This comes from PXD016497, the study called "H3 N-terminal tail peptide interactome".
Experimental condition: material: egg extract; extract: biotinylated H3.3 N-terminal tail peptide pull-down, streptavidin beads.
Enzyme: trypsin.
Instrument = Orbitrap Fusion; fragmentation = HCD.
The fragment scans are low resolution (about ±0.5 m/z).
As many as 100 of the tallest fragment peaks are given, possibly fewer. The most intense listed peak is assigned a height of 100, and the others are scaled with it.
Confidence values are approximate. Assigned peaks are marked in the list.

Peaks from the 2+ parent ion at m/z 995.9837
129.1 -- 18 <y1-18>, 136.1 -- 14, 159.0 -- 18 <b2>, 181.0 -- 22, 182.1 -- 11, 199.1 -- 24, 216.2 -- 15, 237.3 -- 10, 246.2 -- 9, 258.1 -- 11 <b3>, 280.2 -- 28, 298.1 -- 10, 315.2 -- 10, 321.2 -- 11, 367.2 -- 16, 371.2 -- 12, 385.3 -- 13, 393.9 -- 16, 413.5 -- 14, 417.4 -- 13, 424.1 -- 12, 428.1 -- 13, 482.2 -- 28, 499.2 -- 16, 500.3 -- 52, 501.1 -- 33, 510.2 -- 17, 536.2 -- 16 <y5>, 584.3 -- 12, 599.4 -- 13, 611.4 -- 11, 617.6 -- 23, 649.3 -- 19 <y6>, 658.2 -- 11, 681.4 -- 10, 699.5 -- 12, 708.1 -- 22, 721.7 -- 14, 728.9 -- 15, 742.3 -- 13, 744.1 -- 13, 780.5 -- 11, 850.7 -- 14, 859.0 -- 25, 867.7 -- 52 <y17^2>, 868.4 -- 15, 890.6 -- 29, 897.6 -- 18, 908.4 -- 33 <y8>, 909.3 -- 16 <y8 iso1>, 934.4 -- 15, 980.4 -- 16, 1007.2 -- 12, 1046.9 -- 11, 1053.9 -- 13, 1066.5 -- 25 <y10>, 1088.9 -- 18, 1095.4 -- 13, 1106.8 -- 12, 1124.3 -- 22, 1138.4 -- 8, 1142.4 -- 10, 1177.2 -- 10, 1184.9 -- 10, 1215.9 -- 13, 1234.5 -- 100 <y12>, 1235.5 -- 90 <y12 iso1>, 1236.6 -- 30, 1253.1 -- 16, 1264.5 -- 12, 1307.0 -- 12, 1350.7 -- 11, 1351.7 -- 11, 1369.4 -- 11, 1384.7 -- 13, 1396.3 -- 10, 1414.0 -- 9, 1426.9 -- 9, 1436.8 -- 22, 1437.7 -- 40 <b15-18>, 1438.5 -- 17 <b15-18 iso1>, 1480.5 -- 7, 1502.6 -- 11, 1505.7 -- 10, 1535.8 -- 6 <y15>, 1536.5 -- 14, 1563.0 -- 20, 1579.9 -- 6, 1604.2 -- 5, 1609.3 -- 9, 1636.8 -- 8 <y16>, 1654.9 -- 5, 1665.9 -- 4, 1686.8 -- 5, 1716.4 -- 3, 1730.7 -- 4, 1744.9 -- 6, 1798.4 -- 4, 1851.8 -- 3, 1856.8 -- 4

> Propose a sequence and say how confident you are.
SAVPTVSDPASAMQLGQCTK
Conf.: 99%

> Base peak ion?
m/z 1234.5 is identified as y12, representing the last 12 residues (PASAMQLGQCTK), charge 1+.